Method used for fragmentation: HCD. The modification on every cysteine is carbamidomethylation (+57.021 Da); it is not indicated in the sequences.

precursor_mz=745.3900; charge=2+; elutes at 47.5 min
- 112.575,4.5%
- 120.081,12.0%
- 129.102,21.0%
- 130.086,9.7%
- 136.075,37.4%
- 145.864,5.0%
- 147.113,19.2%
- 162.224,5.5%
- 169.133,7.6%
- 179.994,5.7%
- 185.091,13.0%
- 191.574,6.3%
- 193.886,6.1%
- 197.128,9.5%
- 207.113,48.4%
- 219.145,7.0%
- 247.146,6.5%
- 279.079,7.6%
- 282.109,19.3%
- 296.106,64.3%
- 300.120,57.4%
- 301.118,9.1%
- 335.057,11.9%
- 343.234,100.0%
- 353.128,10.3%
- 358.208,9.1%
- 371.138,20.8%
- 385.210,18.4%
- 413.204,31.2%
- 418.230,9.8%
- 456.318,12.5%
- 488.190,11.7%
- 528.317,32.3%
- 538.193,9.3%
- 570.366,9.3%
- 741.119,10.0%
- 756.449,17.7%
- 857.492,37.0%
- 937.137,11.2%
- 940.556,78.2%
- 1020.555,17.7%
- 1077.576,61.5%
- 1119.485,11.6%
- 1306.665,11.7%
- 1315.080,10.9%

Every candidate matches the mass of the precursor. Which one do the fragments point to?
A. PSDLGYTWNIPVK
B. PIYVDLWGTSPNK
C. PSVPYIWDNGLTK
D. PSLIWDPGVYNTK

The peptide is PSDLGYTWNIPVK (A). Ion matches (b and y): 11 for A, 2 for B, 2 for C and 2 for D.

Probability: 99%
Peak annotations:
147.113: y1+
343.234: y3+
456.318: y4+
570.366: y5+
756.449: y6+
857.492: y7+
1020.555: y8+
1077.576: y9+
185.091: b2+
300.120: b3+
413.204: b4+
129.102: y1-H2O+
130.086: y1-NH3+
282.109: b3-H2O+
385.210: a4+
169.133: int(PV-CO)
197.128: int(PV)
136.075: Imm-Y